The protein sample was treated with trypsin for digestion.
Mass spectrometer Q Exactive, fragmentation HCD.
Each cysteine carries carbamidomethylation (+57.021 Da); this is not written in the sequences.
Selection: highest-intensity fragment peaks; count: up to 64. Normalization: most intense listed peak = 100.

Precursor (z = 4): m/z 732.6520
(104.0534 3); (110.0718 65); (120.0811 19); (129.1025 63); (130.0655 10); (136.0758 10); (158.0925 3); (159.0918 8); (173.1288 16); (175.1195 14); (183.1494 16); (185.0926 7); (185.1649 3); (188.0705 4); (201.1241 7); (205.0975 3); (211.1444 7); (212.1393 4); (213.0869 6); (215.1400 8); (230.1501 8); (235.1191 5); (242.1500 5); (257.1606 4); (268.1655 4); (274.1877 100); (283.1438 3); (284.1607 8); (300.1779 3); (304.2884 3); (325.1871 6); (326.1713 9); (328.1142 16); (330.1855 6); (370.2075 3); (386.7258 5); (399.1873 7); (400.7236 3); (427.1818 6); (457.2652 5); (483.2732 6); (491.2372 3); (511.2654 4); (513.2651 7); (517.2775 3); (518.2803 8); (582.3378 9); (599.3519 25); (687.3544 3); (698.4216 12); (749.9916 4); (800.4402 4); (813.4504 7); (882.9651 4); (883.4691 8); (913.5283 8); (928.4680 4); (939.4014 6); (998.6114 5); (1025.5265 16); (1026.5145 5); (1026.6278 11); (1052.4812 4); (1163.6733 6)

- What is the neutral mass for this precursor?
  Applying (m/z − 1.00728) × 4 yields 2926.579 Da.

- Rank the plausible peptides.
  GYRNPVLLLHPLGGWTKPDDVPLDVR
Match probability: 0.99
Also possible: none in contention

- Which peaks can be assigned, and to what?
  - 274.1877: y2
- 110.0718: imm(H)
- 599.3519: y5
- 183.1494: internal PL-CO
- 1025.5265: y9
- 328.1142: internal PDD
- 175.1195: y1
- 698.4216: y6
- 1026.6278: b9
- 136.0758: imm(Y)
- 326.1713: internal PLD
- 582.3378: b10^2
- 913.5283: b8
- 883.4691: y16^2 13C
- 159.0918: imm(W)
- 230.1501: internal TK
- 813.4504: y7
- 513.2651: y9^2
- 185.0926: internal PD-CO
- 211.1444: internal PL
- 325.1871: internal PLGG
- 1163.6733: b10
- 427.1818: internal PDDV
- 213.0869: internal PD
- 235.1191: internal HP
- 998.6114: a9
- 457.2652: b8^2
- 882.9651: y16^2
- 800.4402: b7
- 212.1393: internal TK-H2O
- 257.1606: y2-NH3
- 928.4680: y8
- 511.2654: internal PLGGW
- 268.1655: internal PLG
- 491.2372: b4
- 158.0925: y1-NH3
- 400.7236: b7^2
- 300.1779: y5^2
- 687.3544: b6